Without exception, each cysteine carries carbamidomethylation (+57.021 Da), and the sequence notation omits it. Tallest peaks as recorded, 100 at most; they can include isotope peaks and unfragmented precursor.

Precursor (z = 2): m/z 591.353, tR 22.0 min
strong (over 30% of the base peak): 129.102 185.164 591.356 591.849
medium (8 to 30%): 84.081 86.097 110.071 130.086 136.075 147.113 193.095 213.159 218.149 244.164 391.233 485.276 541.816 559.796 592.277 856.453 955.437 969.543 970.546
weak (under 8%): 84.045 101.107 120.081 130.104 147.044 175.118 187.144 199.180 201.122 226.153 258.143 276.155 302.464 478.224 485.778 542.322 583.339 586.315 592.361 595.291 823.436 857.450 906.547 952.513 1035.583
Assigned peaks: y1 +K 147.113; y2 +E 276.155; y5 +PVN 586.315; y7 +NR 856.453; y8 +L 969.543; y8++ 485.276; y9++ +L 541.816; b2 +VL 213.159; b8 906.547; b9 +E 1035.583; y1-H2O 129.102; y1-NH3 130.086; y2-H2O 258.143; y8-NH3 952.513; a2 185.164; immonium E-H2O 84.045; immonium K-NH3 84.081; immonium L/I 86.097; immonium K 101.107; y1-H2O isotope 130.104; y8++ isotope 485.778; y9++ isotope 542.322; y7 isotope 857.450; y8 isotope 970.546
Peptide call: VLLNRPVNEK [very high]
PTMs: none
Molecular formula: C52H92N16O15
Explained intensity: 48%
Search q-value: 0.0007
Neutral mass: 1180.691 Da
Stretches of unproven order: N4-R5, P6-N8

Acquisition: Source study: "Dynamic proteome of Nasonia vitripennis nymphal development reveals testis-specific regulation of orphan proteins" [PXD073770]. Taxon: Nasonia vitripennis. The protein sample was treated with trypsin for digestion. Measured on Q Exactive HF.